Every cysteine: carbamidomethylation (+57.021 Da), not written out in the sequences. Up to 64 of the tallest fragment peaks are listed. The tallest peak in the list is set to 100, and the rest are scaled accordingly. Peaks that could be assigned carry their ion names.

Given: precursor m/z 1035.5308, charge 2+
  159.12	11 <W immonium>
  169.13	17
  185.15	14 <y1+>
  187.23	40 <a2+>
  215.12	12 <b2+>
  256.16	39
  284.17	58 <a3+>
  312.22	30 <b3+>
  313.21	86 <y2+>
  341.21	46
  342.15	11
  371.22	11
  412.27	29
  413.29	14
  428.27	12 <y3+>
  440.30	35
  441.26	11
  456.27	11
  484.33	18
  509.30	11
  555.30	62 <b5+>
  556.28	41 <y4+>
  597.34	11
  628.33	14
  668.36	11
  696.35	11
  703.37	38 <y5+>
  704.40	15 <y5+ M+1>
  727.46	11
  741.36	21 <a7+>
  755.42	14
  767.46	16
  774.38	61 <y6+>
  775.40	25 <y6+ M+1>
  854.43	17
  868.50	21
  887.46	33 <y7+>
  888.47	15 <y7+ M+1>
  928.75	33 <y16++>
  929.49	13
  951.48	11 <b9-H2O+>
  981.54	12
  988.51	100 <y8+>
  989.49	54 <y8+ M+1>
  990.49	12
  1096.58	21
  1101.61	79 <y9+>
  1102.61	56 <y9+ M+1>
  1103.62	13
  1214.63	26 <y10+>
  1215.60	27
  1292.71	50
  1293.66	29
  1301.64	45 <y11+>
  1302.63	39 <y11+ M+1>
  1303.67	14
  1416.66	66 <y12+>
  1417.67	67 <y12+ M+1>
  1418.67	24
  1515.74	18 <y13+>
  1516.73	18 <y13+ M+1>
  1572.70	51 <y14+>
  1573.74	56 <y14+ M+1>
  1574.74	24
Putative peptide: DVPWGVDSLITLAFQDQR[Label:13C(6)15N(4)]
Probability: 0.99
Competing matches: none
PTMs: a heavy SILAC label on R18; Elemental formula: C87[13C]6H142N20[15N]4O29; Calculated mass: 2069.0457 Da; Intensity explained: 68%; Bonds covered: 16 of 17; Taxon: Homo sapiens; Measured neutral mass: 2069.047 Da; Residues whose order the peaks leave open: D1-V2

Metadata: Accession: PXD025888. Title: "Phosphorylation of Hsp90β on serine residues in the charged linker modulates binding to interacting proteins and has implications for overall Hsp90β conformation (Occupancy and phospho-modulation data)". Derived from Homo sapiens. The instrument in this experiment was Orbitrap Fusion. Low-resolution MS/MS; allow 0.5 m/z on fragment masses.